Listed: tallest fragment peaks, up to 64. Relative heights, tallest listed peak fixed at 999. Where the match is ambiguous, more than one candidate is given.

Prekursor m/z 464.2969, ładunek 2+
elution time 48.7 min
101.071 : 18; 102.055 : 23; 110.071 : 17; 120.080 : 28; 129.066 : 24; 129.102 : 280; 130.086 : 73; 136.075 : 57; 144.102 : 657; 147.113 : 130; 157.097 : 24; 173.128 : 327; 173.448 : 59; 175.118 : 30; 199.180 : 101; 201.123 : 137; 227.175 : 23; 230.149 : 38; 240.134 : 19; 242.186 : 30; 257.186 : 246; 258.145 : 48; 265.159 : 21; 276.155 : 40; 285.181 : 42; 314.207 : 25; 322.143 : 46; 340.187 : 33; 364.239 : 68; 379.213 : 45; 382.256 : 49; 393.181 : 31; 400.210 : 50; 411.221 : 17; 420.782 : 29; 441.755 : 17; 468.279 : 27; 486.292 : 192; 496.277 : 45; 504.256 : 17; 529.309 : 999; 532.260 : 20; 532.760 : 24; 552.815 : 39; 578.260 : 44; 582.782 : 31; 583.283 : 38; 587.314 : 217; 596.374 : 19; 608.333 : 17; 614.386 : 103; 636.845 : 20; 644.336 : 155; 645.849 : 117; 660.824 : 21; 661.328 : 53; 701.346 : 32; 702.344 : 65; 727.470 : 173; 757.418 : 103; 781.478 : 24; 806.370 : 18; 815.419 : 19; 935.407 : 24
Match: SLLKPIEK
Match confidence: toss-up, 50%
Lower-ranked matches: SLIKPIEK (toss-up, 50%)
Leucine and isoleucine cannot be told apart here.
Fragment assignments for the leading candidate: immonium E 102.055; y1-H2O 129.102; y1-NH3 130.086; y1 147.113; a2 173.128; b2 201.123; y2-H2O 258.145; y2 276.155; b3 314.207; internal PIE 340.187; y6++ 364.239; y7++ 420.782; y4-H2O 468.279; y4 486.292; y5-H2O 596.374; y5 614.386; y6 727.470; b7 781.478

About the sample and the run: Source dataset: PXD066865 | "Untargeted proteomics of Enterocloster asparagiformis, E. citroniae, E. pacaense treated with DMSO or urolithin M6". Experimental condition: material: cell lysate; treatment: vehicle (DMSO); time: 4 h. The peptides result from digestion with trypsin. The experiment used Orbitrap Fusion as its mass spectrometer.